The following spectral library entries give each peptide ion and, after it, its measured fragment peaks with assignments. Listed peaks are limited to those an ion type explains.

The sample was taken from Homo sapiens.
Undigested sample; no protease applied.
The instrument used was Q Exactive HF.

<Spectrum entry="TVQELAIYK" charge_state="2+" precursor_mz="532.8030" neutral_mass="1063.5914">
<mz>74.060 84.045 84.081 86.097 101.071 102.055 129.102 130.086 136.075 147.113 173.128 201.123 228.134 258.108 292.164 310.174 314.170 329.180 371.191 423.259 423.739 427.254 442.228 494.296 607.381 736.424 846.471 847.454 864.480</mz>
<I>51 78 43 203 167 15 87 28 50 94 999 183 22 37 12 122 24 19 26 69 125 14 82 65 47 71 41 121 185</I>
<ann>"a1" "E-H2O immonium" "K-NH3 immonium" "L/I immonium" "Q immonium" "E immonium" "y1-H2O" "y1-NH3" "Y immonium" "y1" "a2" "b2" "internal VQ" "internal QE" "y2-H2O" "y2" "internal ELA" "b3" "internal QEL" "y3" "y7-H2O^2" "internal ELAI" "internal QELA" "y4" "y5" "y6" "y7-H2O" "y7-NH3" "y7"</ann>
</Spectrum>
Conf.: 99%